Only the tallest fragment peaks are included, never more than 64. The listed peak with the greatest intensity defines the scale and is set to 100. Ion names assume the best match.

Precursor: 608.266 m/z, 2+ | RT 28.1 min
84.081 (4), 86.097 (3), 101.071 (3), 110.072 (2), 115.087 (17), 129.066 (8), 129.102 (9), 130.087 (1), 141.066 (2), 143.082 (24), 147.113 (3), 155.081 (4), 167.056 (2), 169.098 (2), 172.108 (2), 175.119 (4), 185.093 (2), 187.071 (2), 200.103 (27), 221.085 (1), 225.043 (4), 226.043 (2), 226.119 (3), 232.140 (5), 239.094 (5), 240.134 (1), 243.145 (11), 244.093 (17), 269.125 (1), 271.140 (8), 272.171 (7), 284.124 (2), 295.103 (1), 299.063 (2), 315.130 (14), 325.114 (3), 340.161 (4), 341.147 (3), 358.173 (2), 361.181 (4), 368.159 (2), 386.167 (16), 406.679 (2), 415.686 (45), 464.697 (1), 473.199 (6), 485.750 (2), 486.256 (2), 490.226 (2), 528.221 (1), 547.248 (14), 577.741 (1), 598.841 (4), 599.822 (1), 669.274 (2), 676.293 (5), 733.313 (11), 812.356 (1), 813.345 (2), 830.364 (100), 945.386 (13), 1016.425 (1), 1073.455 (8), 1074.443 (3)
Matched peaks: 101.071 internal AG-CO; 115.087 a2; 129.066 internal AG; 143.082 b2; 155.081 internal PG; 172.108 a3; 175.119 y1; 187.071 internal AD; 200.103 b3; 232.140 y2; 243.145 a4; 244.093 internal GAD; 271.140 b4; 284.124 internal ADP; 315.130 internal AGAD; 341.147 internal GADP; 358.173 a5; 361.181 y3; 368.159 b5-H2O; 386.167 b5; 406.679 y8-H2O++; 415.686 y8++; 473.199 y9++; 490.226 y4; 528.221 y11-H2O++; 547.248 y5; 676.293 y6; 733.313 y7; 812.356 y8-H2O; 813.345 y8-NH3; 830.364 y8; 945.386 y9; 1016.425 y10; 1073.455 y11
Top candidate: AAGADPGEGEEGR
Estimated probability: 99%
Next best: none found
Mods: none
Calculated mass: 1214.5164 Da
Matched intensity: 83%
Cleavages seen: 11 of 12
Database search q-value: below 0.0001
Observed mass: 1214.517 Da
Stretches of unproven order: none

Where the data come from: Species in the dataset: Homo sapiens and Mus musculus. Protein digestion was performed with trypsin. Which instrument? Q Exactive.